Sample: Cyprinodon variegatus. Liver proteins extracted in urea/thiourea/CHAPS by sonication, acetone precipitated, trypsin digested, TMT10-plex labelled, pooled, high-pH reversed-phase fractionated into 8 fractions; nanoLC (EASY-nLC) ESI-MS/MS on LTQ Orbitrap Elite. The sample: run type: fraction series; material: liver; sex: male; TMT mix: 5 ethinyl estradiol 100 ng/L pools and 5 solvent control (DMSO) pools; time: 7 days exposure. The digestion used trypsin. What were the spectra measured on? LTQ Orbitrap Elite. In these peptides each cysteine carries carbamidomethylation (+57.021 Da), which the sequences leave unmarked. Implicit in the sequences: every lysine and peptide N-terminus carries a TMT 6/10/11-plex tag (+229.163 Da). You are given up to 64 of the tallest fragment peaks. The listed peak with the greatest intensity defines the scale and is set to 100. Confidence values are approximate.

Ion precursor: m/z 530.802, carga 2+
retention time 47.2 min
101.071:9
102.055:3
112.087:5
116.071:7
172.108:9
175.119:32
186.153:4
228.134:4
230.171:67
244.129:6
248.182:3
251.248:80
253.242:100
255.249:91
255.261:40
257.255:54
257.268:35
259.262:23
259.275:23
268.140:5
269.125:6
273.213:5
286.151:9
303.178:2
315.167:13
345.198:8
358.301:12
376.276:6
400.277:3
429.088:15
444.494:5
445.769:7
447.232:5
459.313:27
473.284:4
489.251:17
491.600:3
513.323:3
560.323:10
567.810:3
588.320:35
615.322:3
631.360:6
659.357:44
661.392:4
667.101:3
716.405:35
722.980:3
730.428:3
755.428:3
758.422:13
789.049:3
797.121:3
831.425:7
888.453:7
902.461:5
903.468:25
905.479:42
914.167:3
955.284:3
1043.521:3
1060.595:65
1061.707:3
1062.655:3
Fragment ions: 101.07: imm(Q), 112.09: imm(R-NH3), 175.12: y1, 230.17: whole tag, 286.15: y2-NH3, 303.18: y2, 345.20: b1, 473.28: y4, 489.25: b3, 560.32: a4, 588.32: b4, 631.36: a5, 659.36: b5, 716.41: y7, 730.43: a6, 758.42: b6, 1060.60: p
Proposed peptide: DSGVAVQR
Conf.: 99%
Modifications: only the fixed ones; Chemical formula: C41[13C]4H78N13[15N]O15; Calculated mass: 1059.5876 Da; Intensity explained: 34%; Cleavages seen: 6 of 7; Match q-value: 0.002; Source protein: Succinate--CoA ligase [GDP-forming] subunit beta, mitochondrial (SUCLG2, A0A3Q2C7K3); Species: Cyprinodon variegatus; Neutral mass: 1059.589 Da; Order not fixed by the main ion series: S2-G3